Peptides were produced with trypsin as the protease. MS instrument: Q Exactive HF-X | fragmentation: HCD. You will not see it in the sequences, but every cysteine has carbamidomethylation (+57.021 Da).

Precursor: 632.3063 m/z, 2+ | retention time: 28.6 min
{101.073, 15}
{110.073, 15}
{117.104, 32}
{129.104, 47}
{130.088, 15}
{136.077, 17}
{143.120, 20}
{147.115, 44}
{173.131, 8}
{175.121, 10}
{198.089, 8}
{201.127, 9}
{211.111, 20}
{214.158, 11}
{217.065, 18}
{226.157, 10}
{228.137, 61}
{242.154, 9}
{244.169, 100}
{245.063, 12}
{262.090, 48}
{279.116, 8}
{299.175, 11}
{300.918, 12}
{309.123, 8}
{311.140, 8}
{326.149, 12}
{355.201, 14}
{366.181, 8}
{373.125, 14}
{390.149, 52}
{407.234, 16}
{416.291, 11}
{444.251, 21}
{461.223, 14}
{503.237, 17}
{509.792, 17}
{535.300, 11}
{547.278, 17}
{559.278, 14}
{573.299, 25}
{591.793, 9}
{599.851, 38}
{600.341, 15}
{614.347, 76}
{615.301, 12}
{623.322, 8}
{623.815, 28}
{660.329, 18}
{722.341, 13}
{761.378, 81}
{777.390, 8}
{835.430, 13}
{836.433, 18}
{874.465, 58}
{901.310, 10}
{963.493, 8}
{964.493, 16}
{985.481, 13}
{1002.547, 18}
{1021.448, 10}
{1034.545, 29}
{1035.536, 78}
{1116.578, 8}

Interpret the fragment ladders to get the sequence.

Taking the precursor at m/z 632.3063 with its charge of 2+, we get a neutral mass of 1262.598 Da.

The y series goes from the C-terminus, and its starting value is water plus a proton (19.018):
y1 147.115: +128.097 = K
y2 244.169: +97.054 = P
y4 444.251: +200.082 = a gap, perhaps A + E
y5 559.278: +115.027 = D
y6 660.329: +101.051 = T
y7 761.378: +101.049 = T
y8 874.465: +113.087 = L/I
y10 1116.578: +242.113 = a gap, perhaps E + L/I, or N + Q
Taking the last y ion from MH+ leaves 147.03 = M(+15.99)

b series, N-terminal end first, starting from the mass of a proton (1.007):
b2 262.090: +261.083 = a gap, perhaps C(+57.02) + T, or M(+15.99) + N
b3 390.149: +128.059 = Q
b4 503.237: +113.088 = L/I

Joining the ladders at b 262.090 and y 1116.578: 114.06 = N

From these steps alone: M(ox)NQLTTD[200.082]PK. Each L may be isoleucine.

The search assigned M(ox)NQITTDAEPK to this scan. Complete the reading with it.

- AE: calculated 200.080, observed 200.082
The peptide's calculated mass is 1262.581 Da.

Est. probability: 99%
Fragment assignments: 147.115 -> y1; 244.169 -> y2; 444.251 -> y4; 559.278 -> y5; 660.329 -> y6; 761.378 -> y7; 874.465 -> y8; 1116.578 -> y10; 262.090 -> b2; 390.149 -> b3; 503.237 -> b4; 129.104 -> y1-H2O; 130.088 -> y1-NH3; 226.157 -> y2-H2O; 355.201 -> y3-H2O; 198.089 -> b2-CH4SO; 245.063 -> b2-NH3; 326.149 -> b3-CH4SO; 373.125 -> b3-NH3; 101.073 -> imm. Q